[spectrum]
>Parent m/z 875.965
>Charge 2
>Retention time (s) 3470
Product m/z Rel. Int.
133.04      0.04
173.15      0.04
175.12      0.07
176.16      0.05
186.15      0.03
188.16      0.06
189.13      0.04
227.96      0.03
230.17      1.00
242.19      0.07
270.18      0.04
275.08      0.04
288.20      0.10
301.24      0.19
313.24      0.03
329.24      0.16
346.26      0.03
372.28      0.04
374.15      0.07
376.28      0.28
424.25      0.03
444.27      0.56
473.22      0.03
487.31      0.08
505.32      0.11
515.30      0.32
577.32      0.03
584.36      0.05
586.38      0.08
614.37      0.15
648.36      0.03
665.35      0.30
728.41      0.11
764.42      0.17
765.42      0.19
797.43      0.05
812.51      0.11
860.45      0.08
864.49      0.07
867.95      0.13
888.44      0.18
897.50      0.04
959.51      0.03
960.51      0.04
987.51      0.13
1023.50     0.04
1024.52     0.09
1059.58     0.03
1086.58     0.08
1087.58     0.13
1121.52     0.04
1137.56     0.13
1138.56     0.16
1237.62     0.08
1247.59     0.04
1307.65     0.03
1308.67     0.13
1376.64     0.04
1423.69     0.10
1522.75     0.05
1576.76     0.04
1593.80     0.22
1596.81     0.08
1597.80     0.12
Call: (tmt)-VDAVNC(cam)VVC(cam)EK(tmt)
Posterior probability: 99%
Next best: nothing close
Mods: a TMT 6/10/11-plex tag on the N-terminus, carbamidomethylation on C6, carbamidomethylation on C9 and a TMT 6/10/11-plex tag on K11 | Calculated monoisotopic mass: 1749.9159 Da | Bond coverage: 10 of 10 | Observed mass: 1749.915 Da
Fragment assignments:
ion	m/z
immonium C(cam)	133.04
intact tag	230.17
internal NC(cam)	275.08
a1	301.24
b1	329.24
internal VNC(cam)	374.15
y1	376.28
b2	444.27
internal VNC(cam)V	473.22
a3	487.31
y2	505.32
b3	515.30
a4	586.38
b4	614.37
y3	665.35
b5	728.41
y4	764.42
a6	860.45
b6	888.44
a7	959.51
b7	987.51
b8	1086.58
y7	1137.56
y7 13C	1138.56
y9	1307.65

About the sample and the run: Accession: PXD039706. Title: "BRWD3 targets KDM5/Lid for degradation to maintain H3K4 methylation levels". The sample originates from Drosophila melanogaster. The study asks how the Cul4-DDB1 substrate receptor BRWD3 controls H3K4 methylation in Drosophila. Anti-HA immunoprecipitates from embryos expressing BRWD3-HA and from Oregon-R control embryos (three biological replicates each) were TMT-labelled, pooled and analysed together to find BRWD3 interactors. Sample conditions: material: embryos; time: 18-24 h after egg laying; extract: anti-HA immunoprecipitation; mixed conditions: BRWD3-HA IP and Oregon-R control IP, 3 replicates each. The protease here was trypsin. Measured on Orbitrap Fusion (HCD).